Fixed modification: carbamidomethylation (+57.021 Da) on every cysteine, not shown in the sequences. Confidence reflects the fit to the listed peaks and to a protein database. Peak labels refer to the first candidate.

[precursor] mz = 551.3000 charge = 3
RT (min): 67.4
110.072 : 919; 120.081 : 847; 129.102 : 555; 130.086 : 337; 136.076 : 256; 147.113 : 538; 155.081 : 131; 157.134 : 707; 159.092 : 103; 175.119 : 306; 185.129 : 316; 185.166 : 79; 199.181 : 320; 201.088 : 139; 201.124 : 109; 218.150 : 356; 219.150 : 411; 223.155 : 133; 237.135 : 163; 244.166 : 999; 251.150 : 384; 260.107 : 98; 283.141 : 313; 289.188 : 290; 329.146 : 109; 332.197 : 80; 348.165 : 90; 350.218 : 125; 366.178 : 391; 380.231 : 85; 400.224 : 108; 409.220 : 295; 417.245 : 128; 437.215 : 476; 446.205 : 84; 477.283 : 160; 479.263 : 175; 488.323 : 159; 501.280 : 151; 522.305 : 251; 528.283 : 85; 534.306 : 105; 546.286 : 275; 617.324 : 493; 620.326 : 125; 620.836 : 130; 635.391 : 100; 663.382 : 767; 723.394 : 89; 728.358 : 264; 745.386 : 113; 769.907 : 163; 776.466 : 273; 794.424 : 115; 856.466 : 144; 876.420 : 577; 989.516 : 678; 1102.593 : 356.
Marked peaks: 147.113 (y(1) +K), 218.150 (y(2) +A), 289.188 (y(3) +A), 417.245 (y(4) +Q), 546.286 (y(5) +E), 617.324 (y(6) +A), 745.386 (y(7) +Q), 876.420 (y(8) +M), 989.516 (y(9) +L), 1102.593 (y(10) +L), 620.326 (y(11) 2+ +H), 769.907 (y(14) 2+ +AEV), 185.129 (b(2) +IA), 663.382 (b(6)), 332.197 (b(6) 2+), 776.466 (b(7) +L), 129.102 (y(1)-H2O), 130.086 (y(1)-NH3), 201.124 (y(2)-NH3), 400.224 (y(4)-NH3), 528.283 (y(5)-H2O), 728.358 (y(7)-NH3), 157.134 (a(2)), 635.391 (a(6)), 201.088 (internal AE), 223.155 (internal HL-CO), 237.135 (internal VH), 251.150 (internal HL), 260.107 (internal MQ), 329.146 (internal QAE), 348.165 (internal EVH-H2O), 350.218 (internal VHL), 366.178 (internal EVH), 437.215 (internal AEVH), 479.263 (internal EVHL), 110.072 (immonium H)
Call: IAEVHLLMQAEQAAK
How sure: 0.99
Chemical formula: C72H122N20O22S | Error: +1.1 ppm | Share of listed intensity explained: 67% | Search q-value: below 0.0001 | Source protein: Uncharacterized protein (A0A3Q7FTM5) | Location: 1358-1372 | Species: Solanum lycopersicum | Residues whose order the peaks leave open: E3-V4

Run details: The sample was taken from Solanum lycopersicum. Conditions of this sample: strain: Micro-Tom; material: stamens from 10 mm floral buds. Cleaved with trypsin. Instrument used: Q Exactive.